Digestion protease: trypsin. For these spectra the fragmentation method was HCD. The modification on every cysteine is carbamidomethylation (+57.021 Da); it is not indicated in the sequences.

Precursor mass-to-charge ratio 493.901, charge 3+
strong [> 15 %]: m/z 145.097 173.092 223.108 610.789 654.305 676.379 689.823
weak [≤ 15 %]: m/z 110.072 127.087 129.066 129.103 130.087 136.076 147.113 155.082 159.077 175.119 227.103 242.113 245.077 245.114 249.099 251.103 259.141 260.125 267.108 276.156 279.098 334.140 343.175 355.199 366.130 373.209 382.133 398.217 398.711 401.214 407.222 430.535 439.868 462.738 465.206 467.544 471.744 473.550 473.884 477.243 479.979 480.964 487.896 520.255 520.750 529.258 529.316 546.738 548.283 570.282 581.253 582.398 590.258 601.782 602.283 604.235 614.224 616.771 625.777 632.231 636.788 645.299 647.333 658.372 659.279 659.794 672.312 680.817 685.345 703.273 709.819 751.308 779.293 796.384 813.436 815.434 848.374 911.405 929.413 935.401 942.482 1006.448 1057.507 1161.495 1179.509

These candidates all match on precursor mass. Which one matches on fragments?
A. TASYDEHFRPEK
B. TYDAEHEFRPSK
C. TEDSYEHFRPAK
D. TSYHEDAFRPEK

A, peptide TASYDEHFRPEK. Ion types: b and y; matched: 15 for A, 2 for B, 2 for C and 6 for D.

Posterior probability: 0.99
Matched peaks: 110.072 (imm H) | 129.103 (y1-H2O) | 130.087 (y1-NH3) | 136.076 (imm Y) | 145.097 (a2) | 147.113 (y1) | 155.082 (b2-H2O) | 159.077 (internal AS) | 173.092 (b2) | 223.108 (internal SY-CO) | 227.103 (internal PE) | 242.113 (b3-H2O) | 245.077 (internal DE) | 249.099 (internal EH-H2O) | 251.103 (internal SY) | 260.125 (b3) | 267.108 (internal EH) | 276.156 (y2) | 279.098 (internal YD) | 355.199 (y3-H2O) | 366.130 (internal SYD) | 373.209 (y3) | 398.217 (y6-H2O(2+)) | 398.711 (y6-NH3(2+)) | 407.222 (y6(2+)) | 462.738 (y7-H2O(2+)) | 471.744 (y7(2+)) | 487.896 (precursor-H2O(3+)) | 520.255 (y8-H2O(2+)) | 529.258 (y8(2+)) | 570.282 (internal EHFR) | 601.782 (y9-H2O(2+)) | 602.283 (y9-H2O(2+) isotope) | 610.789 (y9(2+)) | 645.299 (y10-H2O(2+)) | 654.305 (y10(2+)) | 658.372 (y5-H2O) | 676.379 (y5) | 680.817 (y11-H2O(2+)) | 689.823 (y11(2+)) | 813.436 (y6) | 942.482 (y7) | 1057.507 (y8)